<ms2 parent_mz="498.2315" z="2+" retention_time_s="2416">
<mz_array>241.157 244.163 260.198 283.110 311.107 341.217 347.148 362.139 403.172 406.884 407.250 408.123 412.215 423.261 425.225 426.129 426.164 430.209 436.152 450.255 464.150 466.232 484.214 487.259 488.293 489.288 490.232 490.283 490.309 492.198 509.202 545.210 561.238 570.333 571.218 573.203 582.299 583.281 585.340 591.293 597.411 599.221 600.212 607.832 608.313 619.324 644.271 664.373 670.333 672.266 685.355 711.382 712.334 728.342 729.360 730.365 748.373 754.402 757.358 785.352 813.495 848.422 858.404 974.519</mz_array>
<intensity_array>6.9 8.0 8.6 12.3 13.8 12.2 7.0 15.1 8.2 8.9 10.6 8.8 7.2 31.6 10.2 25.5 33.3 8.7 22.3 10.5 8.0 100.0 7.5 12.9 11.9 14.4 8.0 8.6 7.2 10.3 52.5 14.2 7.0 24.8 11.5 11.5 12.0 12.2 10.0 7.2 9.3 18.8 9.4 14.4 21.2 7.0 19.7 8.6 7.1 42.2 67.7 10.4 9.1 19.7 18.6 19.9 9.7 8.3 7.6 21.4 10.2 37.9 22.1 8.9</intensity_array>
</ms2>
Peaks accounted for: 260.20 y2, 423.26 y3, 570.33 y4, 685.36 y5, 848.42 y6, 311.11 b2, 573.20 b4, 408.12 b3-H2O, 509.20 b4-CH4SO, 672.27 b5-CH4SO, 785.35 b6-CH4SO, 283.11 a2, 545.21 a4, 466.23 parent-CH4SO^2, 426.16 internal YDF
Proposed peptide: M(+15.99)YDFYLK (prob. 0.99)
Monoisotopic mass: 994.4470 Da
Mass error: +1.4 ppm
Order not shown by the fragments: L6-K7

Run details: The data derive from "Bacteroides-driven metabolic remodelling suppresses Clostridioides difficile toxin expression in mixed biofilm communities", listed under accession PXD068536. This sample is of Phocaeicola dorei CL02T00C15 origin. The protease used was trypsin. The mass spectrometer was timsTOF Pro.